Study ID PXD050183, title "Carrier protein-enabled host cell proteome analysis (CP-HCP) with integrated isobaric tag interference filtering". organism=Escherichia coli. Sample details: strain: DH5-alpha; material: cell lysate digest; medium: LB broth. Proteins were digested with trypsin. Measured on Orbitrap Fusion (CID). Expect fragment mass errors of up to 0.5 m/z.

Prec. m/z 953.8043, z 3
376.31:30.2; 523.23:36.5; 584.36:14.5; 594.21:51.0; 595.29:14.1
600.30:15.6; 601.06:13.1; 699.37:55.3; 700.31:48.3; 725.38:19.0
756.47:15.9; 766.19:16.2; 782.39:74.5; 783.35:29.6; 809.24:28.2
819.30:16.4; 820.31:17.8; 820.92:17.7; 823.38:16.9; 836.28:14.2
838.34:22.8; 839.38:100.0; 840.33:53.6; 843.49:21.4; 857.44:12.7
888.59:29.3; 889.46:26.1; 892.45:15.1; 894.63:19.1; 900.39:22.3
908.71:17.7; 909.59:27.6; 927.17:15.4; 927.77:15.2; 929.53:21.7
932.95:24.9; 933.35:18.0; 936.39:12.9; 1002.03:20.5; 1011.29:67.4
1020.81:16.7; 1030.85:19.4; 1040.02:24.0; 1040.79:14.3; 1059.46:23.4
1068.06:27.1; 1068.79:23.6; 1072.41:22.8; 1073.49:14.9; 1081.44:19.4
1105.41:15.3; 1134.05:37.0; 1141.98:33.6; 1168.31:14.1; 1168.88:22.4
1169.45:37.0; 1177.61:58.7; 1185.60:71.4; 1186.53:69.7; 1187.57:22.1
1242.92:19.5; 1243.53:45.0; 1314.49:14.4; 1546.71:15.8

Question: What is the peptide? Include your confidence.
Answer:
  [TMT6plex]-NGQAVGTNTIGSSEAC[Carbamidomethyl]MLGGMAM[Oxidation]K[TMT6plex] 98%

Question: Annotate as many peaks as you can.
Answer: {"y1": 376.31, "y2": 523.23, "y3": 594.21, "y3 iso1": 595.29, "b4": 600.30, "b5": 699.37, "y4": 725.38, "b6": 756.47, "y12^2+": 766.19, "y5": 782.39, "y5 iso1": 783.35, "y13^2+ or b15^2+": 809.24, "y14^2+": 838.34, "y6": 839.38, "y6 iso1": 840.33, "b7": 857.44, "y15^2+": 894.63, "y17^2+ or b18-18^2+": 1002.03, "b18^2+": 1011.29, "b20^2+": 1068.06, "y19^2+": 1081.44, "b22^2+": 1169.45, "b10": 1185.60, "y9": 1243.53, "y10": 1314.49}

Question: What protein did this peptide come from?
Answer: Glutamate decarboxylase alpha (gadA, P58228), residues 115 to 138; the same sequence is also encoded elsewhere (other genes: 1).